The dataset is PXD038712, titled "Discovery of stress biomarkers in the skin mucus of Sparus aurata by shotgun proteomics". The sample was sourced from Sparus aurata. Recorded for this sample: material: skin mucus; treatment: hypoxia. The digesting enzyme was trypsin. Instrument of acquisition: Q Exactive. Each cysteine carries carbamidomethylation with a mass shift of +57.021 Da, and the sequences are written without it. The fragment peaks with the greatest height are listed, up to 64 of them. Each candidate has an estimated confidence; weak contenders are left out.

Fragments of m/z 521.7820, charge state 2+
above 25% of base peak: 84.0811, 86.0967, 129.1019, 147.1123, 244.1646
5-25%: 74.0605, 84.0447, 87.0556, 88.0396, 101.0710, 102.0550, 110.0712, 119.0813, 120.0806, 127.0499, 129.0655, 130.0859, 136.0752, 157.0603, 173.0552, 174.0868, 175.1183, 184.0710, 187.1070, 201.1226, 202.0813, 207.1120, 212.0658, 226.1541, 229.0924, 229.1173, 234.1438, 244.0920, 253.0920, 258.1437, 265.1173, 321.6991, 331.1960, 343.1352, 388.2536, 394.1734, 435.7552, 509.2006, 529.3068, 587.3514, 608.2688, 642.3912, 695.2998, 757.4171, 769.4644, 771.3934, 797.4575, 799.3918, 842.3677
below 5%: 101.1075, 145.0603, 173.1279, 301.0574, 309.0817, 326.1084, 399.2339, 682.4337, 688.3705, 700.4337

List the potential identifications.
GDIDIREPK (firm)

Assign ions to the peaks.
mz,ion
84.0447,imm(E-H2O)
84.0811,imm(K-NH3)
86.0967,imm(L/I)
88.0396,imm(D)
101.1075,imm(K)
102.0550,imm(E)
129.1019,y1-H2O
130.0859,y1-NH3
145.0603,a2
147.1123,y1
173.0552,b2
226.1541,y2-H2O
244.1646,y2
258.1437,a3
321.6991,y5(2+)
399.2339,int. IRE
435.7552,y7(2+)
529.3068,y4
642.3912,y5
757.4171,y6
771.3934,a7
799.3918,b7